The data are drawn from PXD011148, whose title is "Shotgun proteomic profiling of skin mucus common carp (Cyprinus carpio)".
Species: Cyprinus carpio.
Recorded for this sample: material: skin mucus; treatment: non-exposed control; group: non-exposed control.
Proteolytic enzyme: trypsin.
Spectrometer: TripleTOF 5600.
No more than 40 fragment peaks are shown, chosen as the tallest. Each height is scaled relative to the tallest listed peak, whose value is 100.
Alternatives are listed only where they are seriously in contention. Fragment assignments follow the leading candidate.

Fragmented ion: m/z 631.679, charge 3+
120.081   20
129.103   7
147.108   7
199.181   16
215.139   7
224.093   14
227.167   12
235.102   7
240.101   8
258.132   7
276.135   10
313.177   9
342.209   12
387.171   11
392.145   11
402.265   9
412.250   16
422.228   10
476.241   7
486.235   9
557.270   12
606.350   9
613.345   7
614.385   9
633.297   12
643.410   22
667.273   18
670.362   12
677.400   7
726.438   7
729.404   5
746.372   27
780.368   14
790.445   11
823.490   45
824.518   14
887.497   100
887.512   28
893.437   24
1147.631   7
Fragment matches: 402.27 y4, 643.41 y6 +LQ, 790.45 y7 +M(ox), 887.50 y8 +P, 746.37 b6, 893.44 b7 +F, 129.10 y1-H2O, 199.18 a2, 276.14 QF internal, 392.15 DFE internal, 486.24 PM(ox)LQ internal, 557.27 PM(ox)LQA internal, 120.08 F immonium
Interpretation: LLDFEQFLPM(ox)LQAIAK
How sure: 90%
Mods: oxidation on M10
Matched intensity: 46%
Backbone bonds with an ion: 6 of 15
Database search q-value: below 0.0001